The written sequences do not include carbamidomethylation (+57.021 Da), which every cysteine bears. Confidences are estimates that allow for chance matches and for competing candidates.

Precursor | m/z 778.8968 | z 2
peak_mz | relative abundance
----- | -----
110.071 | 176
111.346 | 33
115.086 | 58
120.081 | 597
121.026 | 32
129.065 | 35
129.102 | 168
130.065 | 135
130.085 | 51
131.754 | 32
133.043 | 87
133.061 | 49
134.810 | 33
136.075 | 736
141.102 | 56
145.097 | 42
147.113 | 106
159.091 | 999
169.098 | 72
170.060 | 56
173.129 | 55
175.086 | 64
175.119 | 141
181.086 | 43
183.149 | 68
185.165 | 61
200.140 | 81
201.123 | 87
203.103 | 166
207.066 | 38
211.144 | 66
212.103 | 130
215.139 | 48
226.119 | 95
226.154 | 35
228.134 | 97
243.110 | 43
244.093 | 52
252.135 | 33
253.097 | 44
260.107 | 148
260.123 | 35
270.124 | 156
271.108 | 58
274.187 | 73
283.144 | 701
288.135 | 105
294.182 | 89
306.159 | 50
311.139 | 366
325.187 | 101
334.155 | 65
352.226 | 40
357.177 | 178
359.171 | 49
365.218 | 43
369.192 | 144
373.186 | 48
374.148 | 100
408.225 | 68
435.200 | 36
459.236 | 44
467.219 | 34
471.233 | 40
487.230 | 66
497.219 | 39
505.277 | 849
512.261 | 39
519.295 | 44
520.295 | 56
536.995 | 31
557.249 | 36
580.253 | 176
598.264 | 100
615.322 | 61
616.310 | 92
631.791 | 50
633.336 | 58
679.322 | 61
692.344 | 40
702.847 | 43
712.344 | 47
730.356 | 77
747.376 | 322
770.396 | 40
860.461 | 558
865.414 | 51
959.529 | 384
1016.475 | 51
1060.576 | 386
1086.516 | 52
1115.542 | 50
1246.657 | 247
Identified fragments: 147.113 y1; 294.182 y2; 408.225 y3; 505.277 y4; 633.336 y5; 747.376 y6; 860.461 y7; 959.529 y8; 1060.576 y9; 1246.657 y10; 311.139 b2; 497.219 b3; 598.264 b4; 129.102 y1-H2O; 130.085 y1-NH3; 616.310 y5-NH3; 730.356 y6-NH3; 615.322 y10-NH3²⁺; 580.253 b4-H2O; 679.322 b5-H2O; 283.144 a2; 173.129 TV-CO internal; 200.140 IN-CO internal; 201.123 TV internal; 212.103 PN internal; 226.119 QP internal; 228.134 IN internal; 243.110 NQ internal; 270.124 WT-H2O internal; 288.135 WT internal; 306.159 FW-CO internal; 334.155 FW internal; 359.171 PNF internal; 435.200 FWT internal; 487.230 QPNF internal; 120.081 imm F; 136.075 imm Y; 159.091 imm W
Best hit: YFWTVINQPNFK
Posterior probability: 99%
Could also be: n/a
Modified residues: none
Calculated monoisotopic mass: 1555.7823 Da
Bonds covered: 10 of 11
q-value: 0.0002
Measured neutral mass: 1555.779 Da

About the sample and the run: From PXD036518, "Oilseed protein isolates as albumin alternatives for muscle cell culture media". Recorded for this sample: organism: Brassica napus; material: rapeseed protein isolate; extract: alkaline extraction, acid precipitation, soluble at pH 7.2, ultrafiltration 3 kDa. For digestion, trypsin was used. Setup: Orbitrap Exploris 480, HCD.